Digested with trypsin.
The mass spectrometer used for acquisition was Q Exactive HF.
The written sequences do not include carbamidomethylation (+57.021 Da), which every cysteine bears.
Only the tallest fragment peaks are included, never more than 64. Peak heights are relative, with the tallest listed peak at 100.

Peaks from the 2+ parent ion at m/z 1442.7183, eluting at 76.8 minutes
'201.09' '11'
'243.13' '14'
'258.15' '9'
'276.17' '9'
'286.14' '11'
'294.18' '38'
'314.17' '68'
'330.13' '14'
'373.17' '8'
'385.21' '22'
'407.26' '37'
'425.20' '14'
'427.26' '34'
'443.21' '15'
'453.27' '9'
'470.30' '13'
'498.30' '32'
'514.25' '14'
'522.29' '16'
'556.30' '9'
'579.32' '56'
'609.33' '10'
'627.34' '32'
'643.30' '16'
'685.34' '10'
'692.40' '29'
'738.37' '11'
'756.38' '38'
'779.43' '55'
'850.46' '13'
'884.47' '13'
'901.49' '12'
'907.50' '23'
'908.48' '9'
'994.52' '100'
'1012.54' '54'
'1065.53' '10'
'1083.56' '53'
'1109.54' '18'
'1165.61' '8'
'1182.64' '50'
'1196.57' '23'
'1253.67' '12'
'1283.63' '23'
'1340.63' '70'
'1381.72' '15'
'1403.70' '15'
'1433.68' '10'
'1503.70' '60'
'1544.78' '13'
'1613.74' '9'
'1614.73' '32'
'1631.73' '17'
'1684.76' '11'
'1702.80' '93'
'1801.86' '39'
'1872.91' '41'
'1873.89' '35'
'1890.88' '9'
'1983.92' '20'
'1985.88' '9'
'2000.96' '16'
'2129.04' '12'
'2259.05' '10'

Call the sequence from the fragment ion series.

For precursor m/z 1442.7183 and charge 2+: neutral mass 2883.422 Da.

y ions: C-terminus first, starting mass water plus a proton (19.018):
y2 294.18: +275.16 = tentatively F + K, order unknown
y3 407.26: +113.08 = L/I
y4 522.29: +115.03 = D
y5 579.32: +57.03 = G
y6 692.40: +113.08 = L/I
y7 779.43: +87.03 = S
y8 850.46: +71.03 = A
y9 907.50: +57.04 = G
y10 994.52: +87.02 = S
y11 1109.54: +115.02 = D
y12 1196.57: +87.03 = S
y14 1340.63: +144.06 = tentatively G + S, order unknown
y15 1503.70: +163.07 = Y
y17 1702.80: +199.10 = tentatively A + Q, order unknown
y18 1801.86: +99.06 = V
y19 1872.91: +71.05 = A
y20 2000.96: +128.05 = Q
y21 2129.04: +128.08 = K
Difference between MH+ and the last y ion: 755.39 = residues left unassigned

In the b series, reading runs from the N-terminus and begins at a proton (1.007):
b 314.17: +313.16 = residues left unassigned
b 427.26: +113.09 = L/I
b 498.30: +71.04 = A
b 627.34: +129.04 = E
b 756.38: +129.04 = E
b 884.47: +128.09 = K
b 1012.54: +128.07 = Q
b 1083.56: +71.02 = A
b 1182.64: +99.08 = V
b 1253.67: +71.03 = A
b 1381.72: +128.05 = Q
b 1544.78: +163.06 = Y
b 1890.88: +346.10 = tentatively C(+57.02) + W, order unknown

From these steps alone: {313.16}LAEEKQAVAQY{144.06}SDSGASLGDL{275.16}. Read L as L or I.

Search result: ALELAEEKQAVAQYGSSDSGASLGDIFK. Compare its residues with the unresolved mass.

- ALE: calculated 313.164, observed 313.16
- GS: calculated 144.053, observed 144.06
- FK: calculated 275.163, observed 275.16
The whole peptide comes to 2883.414 Da, against 2883.422 measured.

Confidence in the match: very high, 99%
Ions assigned: 294.18 y2+, 407.26 y3+, 522.29 y4+, 579.32 y5+, 692.40 y6+, 779.43 y7+, 850.46 y8+, 907.50 y9+, 994.52 y10+, 1109.54 y11+, 1196.57 y12+, 1283.63 y13+, 1340.63 y14+, 1503.70 y15+, 1631.73 y16+, 1702.80 y17+, 1801.86 y18+, 1872.91 y19+, 2000.96 y20+, 2129.04 y21+, 314.17 b3+, 427.26 b4+, 498.30 b5+, 627.34 b6+, 756.38 b7+, 884.47 b8+, 1012.54 b9+, 1083.56 b10+, 1182.64 b11+, 1253.67 b12+, 1381.72 b13+, 1544.78 b14+, 1890.88 b18+, 276.17 y2-H2O+, 1613.74 y16-H2O+, 1614.73 y16-NH3+, 1684.76 y17-H2O+, 1983.92 y20-NH3+, 609.33 b6-H2O+, 738.37 b7-H2O+, 1165.61 b11-NH3+, 1873.89 b18-NH3+, 470.30 a5+, 201.09 internal AE, 243.13 internal LE, 258.15 internal EK, 286.14 internal LGD, 330.13 internal AEE, 373.17 internal SLGD, 443.21 internal ELAE